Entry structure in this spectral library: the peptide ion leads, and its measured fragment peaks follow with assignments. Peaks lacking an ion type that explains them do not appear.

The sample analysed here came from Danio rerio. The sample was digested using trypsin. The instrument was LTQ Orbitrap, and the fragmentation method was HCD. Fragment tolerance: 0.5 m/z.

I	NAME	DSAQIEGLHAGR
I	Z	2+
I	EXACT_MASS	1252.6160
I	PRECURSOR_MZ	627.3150
(185.03, 20) = b2-18
(203.07, 21) = b2
(232.08, 15) = y2
(256.12, 34) = b3-18
(303.29, 21) = y3
(402.14, 46) = b4
(440.27, 50) = y4
(610.33, 51) = y6
(618.49, 36) = parent-18^2
(739.31, 100) = y7
(852.50, 79) = y8
(853.46, 16) = y8 isotope
(951.40, 17) = b9
(980.50, 19) = y9
Match probability: 0.99

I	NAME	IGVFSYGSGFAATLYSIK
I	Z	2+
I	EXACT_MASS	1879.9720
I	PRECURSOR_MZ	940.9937
(129.06, 55) = y1-18
(136.02, 89) = imm(Y)
(147.07, 42) = y1
(171.03, 63) = b2
(270.11, 100) = b3
(347.21, 61) = y3
(389.16, 28) = a4
(510.34, 64) = y4
(623.32, 38) = y5
(724.45, 54) = y6 or b7
(795.52, 30) = y7
(850.44, 14) = b9-18
(866.61, 30) = y8
(1013.60, 23) = y9
(1070.68, 46) = y10
(1071.58, 26) = y10 isotope
(1157.63, 23) = y11 or b12
(1196.70, 20) = y12-18
(1214.62, 100) = y12
(1215.60, 36) = y12 isotope
(1377.68, 14) = y13
(1464.61, 39) = y14
(1465.75, 19) = y14 isotope
Match probability: 0.99